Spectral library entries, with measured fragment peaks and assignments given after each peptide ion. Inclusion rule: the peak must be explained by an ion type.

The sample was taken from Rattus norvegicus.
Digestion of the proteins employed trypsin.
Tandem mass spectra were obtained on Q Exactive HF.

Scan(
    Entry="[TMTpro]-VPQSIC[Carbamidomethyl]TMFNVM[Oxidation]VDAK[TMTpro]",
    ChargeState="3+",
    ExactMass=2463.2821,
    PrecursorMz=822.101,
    mz=[120.081, 219.116, 226.119, 247.111, 262.086, 262.119, 305.214, 376.288, 404.283, 451.320, 522.357, 629.395, 637.384, 698.416, 716.427, 736.453, 801.516, 811.500, 819.490, 829.511, 883.487, 918.559, 982.555, 989.543, 1032.602, 1072.580, 1090.592, 1096.599, 1179.667, 1203.616, 1221.630, 1368.701, 1482.735, 1581.808],
    rel=[0.43, 0.08, 0.09, 0.09, 0.07, 0.10, 0.19, 0.13, 1.00, 0.49, 0.47, 0.30, 0.68, 0.46, 0.60, 0.48, 0.08, 0.38, 0.36, 0.61, 0.32, 0.09, 0.07, 0.20, 0.09, 0.23, 0.25, 0.06, 0.06, 0.11, 0.15, 0.06, 0.09, 0.22],
    ion=["F immonium", "int VM[Oxidation]-CO", "int PQ", "int VM[Oxidation]", "int C[Carbamidomethyl]T", "int FN", "cleaved tag", "a1+", "b1+", "y1+", "y2+", "b3+", "y3+", "b4-H2O+", "b4+", "y4+", "a5+", "b5-H2O+", "y5-CH4SO+", "b5+", "y5+", "y6-CH4SO+", "y6+", "b6+", "y7-CH4SO+", "b7-H2O+", "b7+", "y7+", "y8-CH4SO+", "b8-H2O+", "b8+", "b9+", "b10+", "b11+"]
)
Chance of being right: 0.99